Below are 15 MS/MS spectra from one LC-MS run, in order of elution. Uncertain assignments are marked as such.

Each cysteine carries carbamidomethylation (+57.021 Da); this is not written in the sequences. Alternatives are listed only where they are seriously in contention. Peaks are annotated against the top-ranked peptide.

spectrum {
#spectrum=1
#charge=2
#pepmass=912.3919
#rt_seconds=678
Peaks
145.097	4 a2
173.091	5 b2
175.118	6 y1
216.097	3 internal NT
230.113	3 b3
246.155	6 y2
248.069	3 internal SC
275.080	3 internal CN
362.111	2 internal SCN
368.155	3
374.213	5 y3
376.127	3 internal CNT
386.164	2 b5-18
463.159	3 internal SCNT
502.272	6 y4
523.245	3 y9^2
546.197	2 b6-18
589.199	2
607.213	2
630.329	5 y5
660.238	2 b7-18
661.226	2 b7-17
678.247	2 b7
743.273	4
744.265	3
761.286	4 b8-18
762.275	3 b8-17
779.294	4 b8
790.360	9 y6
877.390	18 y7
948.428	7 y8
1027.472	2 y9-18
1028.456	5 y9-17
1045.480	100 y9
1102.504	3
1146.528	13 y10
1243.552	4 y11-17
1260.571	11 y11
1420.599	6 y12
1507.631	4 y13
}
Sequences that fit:
1) TAGSSCNTPASCQQQAR (confidence 0.99)
Modified residues: only the fixed ones; Intensity explained: 94%; Stretches of unproven order: T1-A2

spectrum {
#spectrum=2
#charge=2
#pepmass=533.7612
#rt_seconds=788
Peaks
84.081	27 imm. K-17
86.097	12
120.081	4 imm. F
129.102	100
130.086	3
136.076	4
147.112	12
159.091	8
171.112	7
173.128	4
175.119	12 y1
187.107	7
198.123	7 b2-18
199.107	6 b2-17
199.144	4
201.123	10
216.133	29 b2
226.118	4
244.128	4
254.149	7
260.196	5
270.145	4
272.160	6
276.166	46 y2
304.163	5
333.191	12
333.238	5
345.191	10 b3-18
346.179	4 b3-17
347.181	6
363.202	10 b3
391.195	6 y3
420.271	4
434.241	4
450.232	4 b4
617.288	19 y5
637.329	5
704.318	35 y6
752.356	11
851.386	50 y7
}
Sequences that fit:
1) SKFSPEN[Deamidated]TR (confidence 0.99)
Modified residues: deamidation on N7; Intensity explained: 52%; Stretches of unproven order: S1-K2, P5-E6

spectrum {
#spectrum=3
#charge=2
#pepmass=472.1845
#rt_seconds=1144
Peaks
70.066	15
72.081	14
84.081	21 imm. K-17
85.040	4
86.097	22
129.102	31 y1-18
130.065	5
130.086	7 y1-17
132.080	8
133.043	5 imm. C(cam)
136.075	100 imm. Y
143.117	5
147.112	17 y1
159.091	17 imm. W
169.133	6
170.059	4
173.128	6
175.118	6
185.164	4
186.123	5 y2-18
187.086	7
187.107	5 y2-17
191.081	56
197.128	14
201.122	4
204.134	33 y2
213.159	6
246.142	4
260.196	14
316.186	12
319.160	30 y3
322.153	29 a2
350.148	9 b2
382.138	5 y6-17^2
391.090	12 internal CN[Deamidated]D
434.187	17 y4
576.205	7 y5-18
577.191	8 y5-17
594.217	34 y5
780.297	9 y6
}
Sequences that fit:
1) YWCN[Deamidated]DGK (confidence 0.99)
Modified residues: deamidation on N4; Intensity explained: 65%; Stretches of unproven order: none

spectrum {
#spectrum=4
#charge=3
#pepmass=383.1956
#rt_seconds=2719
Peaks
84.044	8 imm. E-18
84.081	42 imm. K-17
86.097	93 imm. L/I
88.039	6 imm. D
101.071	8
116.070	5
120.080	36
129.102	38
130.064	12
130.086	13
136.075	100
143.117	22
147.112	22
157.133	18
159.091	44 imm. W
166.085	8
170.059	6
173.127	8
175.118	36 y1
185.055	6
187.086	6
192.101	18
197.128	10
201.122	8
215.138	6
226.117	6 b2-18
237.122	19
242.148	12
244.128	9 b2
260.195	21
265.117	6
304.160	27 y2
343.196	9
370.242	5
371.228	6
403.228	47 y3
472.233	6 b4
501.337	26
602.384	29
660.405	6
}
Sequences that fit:
1) KDIN[Deamidated]SWVER (confidence 0.98)
Modified residues: deamidation on N4; Intensity explained: 40%; Stretches of unproven order: K1-D2, I3-N4, S5-W6

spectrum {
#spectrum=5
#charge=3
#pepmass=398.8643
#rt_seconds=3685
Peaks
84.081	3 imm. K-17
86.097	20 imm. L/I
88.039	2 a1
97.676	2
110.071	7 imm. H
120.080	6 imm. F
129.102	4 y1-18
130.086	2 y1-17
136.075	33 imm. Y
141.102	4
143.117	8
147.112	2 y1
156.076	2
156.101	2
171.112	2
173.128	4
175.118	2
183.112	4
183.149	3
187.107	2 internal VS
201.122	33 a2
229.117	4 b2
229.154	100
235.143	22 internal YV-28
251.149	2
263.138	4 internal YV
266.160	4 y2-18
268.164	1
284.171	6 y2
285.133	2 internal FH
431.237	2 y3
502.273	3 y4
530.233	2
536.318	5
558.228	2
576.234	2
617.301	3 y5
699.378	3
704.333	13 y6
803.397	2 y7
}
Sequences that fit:
1) DLYVSDAFHK (confidence 0.99)
Modified residues: none; Intensity explained: 54%; Stretches of unproven order: D1-L2

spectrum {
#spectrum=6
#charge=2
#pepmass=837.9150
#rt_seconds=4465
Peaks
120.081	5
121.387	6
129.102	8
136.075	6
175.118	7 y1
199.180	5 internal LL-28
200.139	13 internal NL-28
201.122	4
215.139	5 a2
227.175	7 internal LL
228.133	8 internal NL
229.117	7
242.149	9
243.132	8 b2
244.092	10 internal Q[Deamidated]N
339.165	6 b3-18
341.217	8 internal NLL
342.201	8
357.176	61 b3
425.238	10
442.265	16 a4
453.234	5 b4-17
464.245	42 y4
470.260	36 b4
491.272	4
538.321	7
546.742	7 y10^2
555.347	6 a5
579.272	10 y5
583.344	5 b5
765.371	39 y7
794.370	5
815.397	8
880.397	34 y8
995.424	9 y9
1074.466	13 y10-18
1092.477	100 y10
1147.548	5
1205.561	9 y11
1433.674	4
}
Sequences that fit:
1) IQ[Deamidated]NLLPDDSVDSTTR (confidence 0.50)
2) IQN[Deamidated]LLPDDSVDSTTR (confidence 0.45)
The doubt is over which residue is modified.

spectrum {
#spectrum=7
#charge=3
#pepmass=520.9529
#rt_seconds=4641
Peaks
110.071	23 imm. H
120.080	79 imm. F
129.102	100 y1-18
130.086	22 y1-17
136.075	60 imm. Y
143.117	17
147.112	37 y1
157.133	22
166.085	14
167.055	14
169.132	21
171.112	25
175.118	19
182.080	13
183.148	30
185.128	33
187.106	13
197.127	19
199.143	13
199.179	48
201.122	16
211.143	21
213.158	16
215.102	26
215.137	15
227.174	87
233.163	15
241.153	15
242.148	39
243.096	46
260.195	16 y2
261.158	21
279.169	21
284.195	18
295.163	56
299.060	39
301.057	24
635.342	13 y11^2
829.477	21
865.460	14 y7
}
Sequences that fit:
1) KYPVAHFIDQ[Deamidated]TLK (confidence 0.60)

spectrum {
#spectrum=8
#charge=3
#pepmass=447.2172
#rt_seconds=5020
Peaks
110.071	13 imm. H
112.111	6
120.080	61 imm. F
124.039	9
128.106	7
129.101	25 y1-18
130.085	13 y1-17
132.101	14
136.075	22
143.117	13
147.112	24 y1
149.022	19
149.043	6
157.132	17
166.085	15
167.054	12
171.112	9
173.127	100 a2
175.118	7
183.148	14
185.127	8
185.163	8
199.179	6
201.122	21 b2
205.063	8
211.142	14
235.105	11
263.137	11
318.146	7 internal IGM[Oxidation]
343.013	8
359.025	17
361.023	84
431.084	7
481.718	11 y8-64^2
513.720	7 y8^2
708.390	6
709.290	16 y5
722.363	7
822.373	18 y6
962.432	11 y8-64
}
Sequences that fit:
1) SIIGM[Oxidation]IDM[Dioxidation]FHK (confidence 0.85)
Modified residues: oxidation on M5 and dioxidation on M8; Intensity explained: 47%; Stretches of unproven order: S1-I2, G4-M5, D7-H10

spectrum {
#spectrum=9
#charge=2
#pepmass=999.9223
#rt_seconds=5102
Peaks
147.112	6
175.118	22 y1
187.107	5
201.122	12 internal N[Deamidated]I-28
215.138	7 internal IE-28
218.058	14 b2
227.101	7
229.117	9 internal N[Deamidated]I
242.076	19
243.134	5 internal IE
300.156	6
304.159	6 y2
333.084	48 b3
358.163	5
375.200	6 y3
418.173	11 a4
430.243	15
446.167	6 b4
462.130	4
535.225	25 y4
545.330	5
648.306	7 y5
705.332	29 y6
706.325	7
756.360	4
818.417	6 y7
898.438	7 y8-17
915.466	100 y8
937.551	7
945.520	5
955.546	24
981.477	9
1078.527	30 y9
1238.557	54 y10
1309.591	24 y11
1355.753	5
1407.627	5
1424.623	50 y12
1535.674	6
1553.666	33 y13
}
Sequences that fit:
1) GCN[Deamidated]IEN[Deamidated]ACYPLGICAER (confidence 0.99)
Modified residues: deamidation on N3 and deamidation on N6; Intensity explained: 78%; Stretches of unproven order: G1-C2

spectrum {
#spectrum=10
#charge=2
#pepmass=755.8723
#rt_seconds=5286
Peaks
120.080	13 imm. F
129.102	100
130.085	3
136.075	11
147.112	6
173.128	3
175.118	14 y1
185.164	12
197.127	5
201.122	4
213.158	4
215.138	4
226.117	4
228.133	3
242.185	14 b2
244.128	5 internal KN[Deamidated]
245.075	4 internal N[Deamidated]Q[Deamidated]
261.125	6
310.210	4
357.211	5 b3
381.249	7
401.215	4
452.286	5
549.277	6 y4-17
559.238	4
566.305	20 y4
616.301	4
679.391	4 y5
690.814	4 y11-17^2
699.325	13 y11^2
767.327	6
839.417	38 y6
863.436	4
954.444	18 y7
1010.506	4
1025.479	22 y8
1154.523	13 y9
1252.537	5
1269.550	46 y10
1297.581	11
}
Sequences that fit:
1) IKN[Deamidated]Q[Deamidated]ADCIPFFR (confidence 0.99)
Modified residues: deamidation on N3 and deamidation on Q4; Intensity explained: 51%; Stretches of unproven order: P9-F11

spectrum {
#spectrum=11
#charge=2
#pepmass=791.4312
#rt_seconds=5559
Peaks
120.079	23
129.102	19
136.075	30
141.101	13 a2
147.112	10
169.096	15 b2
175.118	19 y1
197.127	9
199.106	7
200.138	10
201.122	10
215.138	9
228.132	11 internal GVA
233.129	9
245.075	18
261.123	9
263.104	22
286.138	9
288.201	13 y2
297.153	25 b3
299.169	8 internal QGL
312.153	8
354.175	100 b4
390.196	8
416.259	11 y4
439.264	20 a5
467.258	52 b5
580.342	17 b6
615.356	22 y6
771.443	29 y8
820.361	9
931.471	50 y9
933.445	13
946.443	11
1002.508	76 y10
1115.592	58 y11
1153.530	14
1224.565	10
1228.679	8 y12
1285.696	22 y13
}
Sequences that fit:
1) [Delta:H(2)C(2)]-AAQGLLACGVAQGALR (confidence 0.90)
Modified residues: an acetaldehyde adduct on the N-terminus; Intensity explained: 68%; Stretches of unproven order: A1-A2, G9-V10, A11-Q12, G13-A14

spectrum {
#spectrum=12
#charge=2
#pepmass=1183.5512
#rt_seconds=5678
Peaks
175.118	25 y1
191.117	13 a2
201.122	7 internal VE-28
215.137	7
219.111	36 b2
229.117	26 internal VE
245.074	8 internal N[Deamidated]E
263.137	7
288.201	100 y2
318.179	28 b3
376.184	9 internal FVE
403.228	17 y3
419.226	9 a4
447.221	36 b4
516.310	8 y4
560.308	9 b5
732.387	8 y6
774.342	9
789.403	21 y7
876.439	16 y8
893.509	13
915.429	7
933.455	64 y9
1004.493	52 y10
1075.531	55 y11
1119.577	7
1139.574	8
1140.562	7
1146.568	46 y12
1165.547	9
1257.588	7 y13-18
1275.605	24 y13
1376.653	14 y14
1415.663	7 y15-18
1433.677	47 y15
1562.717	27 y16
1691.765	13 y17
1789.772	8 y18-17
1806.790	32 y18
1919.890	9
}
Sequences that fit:
1) AFVEIN[Deamidated]EQ[Deamidated]GTEAAAGSGSEIDIR (confidence 0.99)
Modified residues: deamidation on N6 and deamidation on Q8; Intensity explained: 90%; Stretches of unproven order: A1-F2, S18-E19

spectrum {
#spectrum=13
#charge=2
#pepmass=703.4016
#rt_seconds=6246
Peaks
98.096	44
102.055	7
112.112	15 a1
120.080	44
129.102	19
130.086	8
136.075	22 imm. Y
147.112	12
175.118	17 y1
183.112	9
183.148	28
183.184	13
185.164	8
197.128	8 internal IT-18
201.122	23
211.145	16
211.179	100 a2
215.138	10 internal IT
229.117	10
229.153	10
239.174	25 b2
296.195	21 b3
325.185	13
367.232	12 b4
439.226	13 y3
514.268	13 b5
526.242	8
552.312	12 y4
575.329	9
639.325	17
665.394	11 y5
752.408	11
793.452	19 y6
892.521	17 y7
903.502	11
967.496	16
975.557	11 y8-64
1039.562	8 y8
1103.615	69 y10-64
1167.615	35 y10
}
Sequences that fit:
1) [Delta:H(2)C(2)]-IVGAM[Oxidation]VQIITYR (confidence 0.85)
Modified residues: an acetaldehyde adduct on the N-terminus and oxidation on M5; Intensity explained: 57%; Stretches of unproven order: I1-V2, T10-Y11

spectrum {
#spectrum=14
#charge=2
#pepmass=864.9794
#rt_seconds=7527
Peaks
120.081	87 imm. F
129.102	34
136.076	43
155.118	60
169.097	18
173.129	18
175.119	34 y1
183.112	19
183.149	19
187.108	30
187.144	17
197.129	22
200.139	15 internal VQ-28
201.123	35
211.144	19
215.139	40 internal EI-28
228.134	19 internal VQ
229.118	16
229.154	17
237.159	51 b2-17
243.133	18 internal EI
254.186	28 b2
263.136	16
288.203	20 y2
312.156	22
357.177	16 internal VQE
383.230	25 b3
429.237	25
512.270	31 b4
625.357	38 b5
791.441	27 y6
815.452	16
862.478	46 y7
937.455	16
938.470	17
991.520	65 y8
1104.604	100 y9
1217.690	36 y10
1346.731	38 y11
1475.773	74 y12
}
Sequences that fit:
1) [Delta:H(2)C(2)]-VKEEIIEAFVQELR (confidence 0.85)
Modified residues: an acetaldehyde adduct on the N-terminus; Intensity explained: 63%; Stretches of unproven order: V1-K2, F9-E12

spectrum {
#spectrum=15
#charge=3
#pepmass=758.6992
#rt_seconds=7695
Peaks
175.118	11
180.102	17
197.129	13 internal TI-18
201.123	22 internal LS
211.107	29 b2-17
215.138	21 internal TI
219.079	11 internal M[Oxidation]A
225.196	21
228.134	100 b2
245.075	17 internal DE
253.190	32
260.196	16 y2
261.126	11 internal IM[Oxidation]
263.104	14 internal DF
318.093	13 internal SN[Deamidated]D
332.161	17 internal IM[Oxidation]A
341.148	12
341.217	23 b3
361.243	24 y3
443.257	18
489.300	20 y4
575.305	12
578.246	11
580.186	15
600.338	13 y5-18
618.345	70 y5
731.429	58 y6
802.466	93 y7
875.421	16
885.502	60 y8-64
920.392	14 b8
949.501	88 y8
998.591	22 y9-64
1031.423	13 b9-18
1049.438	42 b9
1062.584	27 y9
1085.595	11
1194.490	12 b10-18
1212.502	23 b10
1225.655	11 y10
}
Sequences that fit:
1) VQLSN[Deamidated]DFDEYIM[Oxidation]AIEQTIK (confidence 0.90)
Modified residues: deamidation on N5 and oxidation on M12; Intensity explained: 84%; Stretches of unproven order: V1-Q2, S4-D8, I18-K19

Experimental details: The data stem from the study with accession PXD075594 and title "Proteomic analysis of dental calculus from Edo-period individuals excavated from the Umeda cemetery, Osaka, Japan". Derived from Homo sapiens. Sample details: material: dental calculus (archaeological). Peptides were produced with trypsin as the protease. Instrument and fragmentation method: Q Exactive Plus, HCD.